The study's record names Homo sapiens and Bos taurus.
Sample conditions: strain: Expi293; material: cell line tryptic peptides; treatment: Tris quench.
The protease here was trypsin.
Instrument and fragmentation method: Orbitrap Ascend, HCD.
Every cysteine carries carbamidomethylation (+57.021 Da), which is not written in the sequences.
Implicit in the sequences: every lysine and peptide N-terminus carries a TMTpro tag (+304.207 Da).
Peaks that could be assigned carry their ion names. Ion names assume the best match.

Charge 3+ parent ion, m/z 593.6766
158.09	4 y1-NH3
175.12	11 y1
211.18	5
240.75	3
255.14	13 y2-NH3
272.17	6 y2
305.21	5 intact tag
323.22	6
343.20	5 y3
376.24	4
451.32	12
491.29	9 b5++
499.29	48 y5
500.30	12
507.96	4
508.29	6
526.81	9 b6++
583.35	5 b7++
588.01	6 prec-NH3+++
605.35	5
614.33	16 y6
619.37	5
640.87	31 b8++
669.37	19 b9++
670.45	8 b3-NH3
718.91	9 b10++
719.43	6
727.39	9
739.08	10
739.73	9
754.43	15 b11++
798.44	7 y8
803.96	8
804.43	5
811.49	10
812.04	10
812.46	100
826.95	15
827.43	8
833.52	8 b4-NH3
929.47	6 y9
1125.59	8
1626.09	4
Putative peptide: RLLYMAIDGVAPR, 99%
Molecular formula: C74[13C]7H136N20[15N]2O20S
Theoretical neutral mass: 1778.0198 Da
Precursor error: -6.6 ppm
Cleavages seen: 9 of 12
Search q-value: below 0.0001
Precursor neutral mass: 1778.008 Da
Order not fixed by the main ion series: R1-Y4